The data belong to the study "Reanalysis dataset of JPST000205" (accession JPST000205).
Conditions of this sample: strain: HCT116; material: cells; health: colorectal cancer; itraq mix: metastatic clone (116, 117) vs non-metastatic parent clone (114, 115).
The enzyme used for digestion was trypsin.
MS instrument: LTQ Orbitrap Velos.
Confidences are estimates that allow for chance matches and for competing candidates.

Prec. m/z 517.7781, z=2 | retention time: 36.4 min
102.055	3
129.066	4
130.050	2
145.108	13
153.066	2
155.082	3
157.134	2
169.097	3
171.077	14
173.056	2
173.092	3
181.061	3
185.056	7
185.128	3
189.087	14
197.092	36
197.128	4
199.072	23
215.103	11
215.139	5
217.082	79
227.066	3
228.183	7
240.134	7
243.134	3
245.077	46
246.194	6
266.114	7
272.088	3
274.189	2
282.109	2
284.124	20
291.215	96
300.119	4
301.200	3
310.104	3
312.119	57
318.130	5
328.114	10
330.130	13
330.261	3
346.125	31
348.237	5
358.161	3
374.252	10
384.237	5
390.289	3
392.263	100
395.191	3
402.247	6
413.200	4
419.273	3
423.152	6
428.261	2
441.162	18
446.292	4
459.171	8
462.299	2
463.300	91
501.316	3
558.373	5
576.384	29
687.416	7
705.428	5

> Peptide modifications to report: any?
Yes, this peptide carries acetylation on the N-terminus and an iTRAQ 4-plex tag on K8.

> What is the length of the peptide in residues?
The peptide has 8 residues.

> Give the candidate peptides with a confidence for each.
[Acetyl]-ATDELATK[iTRAQ4plex], 99%

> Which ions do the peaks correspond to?
102.06	imm. E
145.11	whole tag
155.08	internal-AT-H2O
157.13	internal-LA-CO
173.09	internal-AT
185.13	internal-LA
189.09	internal-TD-CO
197.09	b2-H2O
199.07	internal-TD-H2O
215.10	b2
215.14	internal-EL-CO
217.08	internal-TD
227.07	internal-DE-H2O
243.13	internal-EL
245.08	internal-DE
274.19	y1-NH3
291.22	y1
312.12	b3-H2O
328.11	internal-TDE-H2O
330.13	b3
346.13	internal-TDE
358.16	internal-DEL
374.25	y2-H2O
392.26	y2
441.16	b4-H2O
459.17	b4
463.30	y3
558.37	y4-H2O
576.38	y4
687.42	y5-H2O
705.43	y5

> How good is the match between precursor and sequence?
Calculated m/z 517.7779 implies an error of +0.3 ppm.

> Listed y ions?
y1, y2, y3, y4 and y5.

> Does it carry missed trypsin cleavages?
It has none.